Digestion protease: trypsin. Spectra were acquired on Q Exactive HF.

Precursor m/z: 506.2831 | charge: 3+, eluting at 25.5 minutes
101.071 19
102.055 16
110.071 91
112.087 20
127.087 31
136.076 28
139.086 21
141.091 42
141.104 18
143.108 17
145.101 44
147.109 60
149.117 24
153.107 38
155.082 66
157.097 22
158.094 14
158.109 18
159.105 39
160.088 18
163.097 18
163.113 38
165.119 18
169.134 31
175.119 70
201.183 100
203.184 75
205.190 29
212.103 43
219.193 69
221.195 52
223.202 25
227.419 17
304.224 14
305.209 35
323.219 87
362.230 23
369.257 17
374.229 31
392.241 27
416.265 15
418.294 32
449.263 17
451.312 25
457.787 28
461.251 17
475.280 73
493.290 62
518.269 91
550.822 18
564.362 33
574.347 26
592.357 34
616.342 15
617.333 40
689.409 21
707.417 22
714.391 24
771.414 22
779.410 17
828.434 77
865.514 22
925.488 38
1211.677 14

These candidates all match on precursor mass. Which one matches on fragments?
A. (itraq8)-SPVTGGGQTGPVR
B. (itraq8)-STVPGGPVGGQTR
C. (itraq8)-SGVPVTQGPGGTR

(itraq8)-STVPGGPVGGQTR, choice B.

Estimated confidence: 99%
Explained peaks: 175.12 y1+, 461.25 y4+, 518.27 y5+, 617.33 y6+, 714.39 y7+, 771.41 y8+, 828.43 y9+, 925.49 y10+, 392.24 b1+, 493.29 b2+, 592.36 b3+, 689.41 b4+, 158.09 y1-NH3+, 475.28 b2-H2O+, 574.35 b3-H2O+, 564.36 a3+, 212.10 int PGG, 101.07 Q immonium, 112.09 R-NH3 immonium